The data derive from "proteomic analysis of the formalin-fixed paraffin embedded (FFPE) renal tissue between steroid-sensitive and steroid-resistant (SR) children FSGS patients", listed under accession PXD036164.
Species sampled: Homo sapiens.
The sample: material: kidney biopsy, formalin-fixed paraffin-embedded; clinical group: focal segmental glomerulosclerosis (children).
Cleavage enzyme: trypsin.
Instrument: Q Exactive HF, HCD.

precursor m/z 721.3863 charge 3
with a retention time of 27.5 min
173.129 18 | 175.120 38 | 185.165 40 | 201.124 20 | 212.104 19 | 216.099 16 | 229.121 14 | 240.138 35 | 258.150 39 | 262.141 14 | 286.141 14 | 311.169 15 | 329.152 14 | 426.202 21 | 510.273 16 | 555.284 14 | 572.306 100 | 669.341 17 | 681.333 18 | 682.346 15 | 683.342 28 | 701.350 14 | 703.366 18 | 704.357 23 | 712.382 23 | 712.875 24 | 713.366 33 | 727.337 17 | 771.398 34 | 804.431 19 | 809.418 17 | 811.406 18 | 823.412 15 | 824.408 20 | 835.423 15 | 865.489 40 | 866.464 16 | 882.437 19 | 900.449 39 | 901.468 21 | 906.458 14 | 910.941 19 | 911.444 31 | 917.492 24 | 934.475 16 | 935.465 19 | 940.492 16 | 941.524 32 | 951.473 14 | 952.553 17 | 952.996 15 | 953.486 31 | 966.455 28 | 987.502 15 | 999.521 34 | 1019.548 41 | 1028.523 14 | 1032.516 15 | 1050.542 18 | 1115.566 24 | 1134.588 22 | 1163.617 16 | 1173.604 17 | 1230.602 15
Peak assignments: 262.141 = y2+ +DK; 572.306 = y5+ +PNV; 771.398 = y7+ +AQ; 900.449 = y8+ +E; 999.521 = y9+ +V; 917.492 = y17++; 952.996 = y18++ +A; 258.150 = b3+ +GSL; 1050.542 = b11+; 1163.617 = b12+ +L; 901.468 = b18++; 229.121 = y4-H2O++; 555.284 = y5-NH3+; 682.346 = y6-H2O+; 683.342 = y6-NH3+; 882.437 = y8-H2O+; 823.412 = y15-H2O++; 240.138 = b3-H2O+; 311.169 = b4-H2O+; 1032.516 = b11-H2O+; 835.423 = b17-H2O++; 426.202 = int(EAQP)
Hits:
1. GSLAAVAH[Carbamidomethyl]AQSLVEAQPNVDK (confidence 35%)
Neutral mass: 2161.137 Da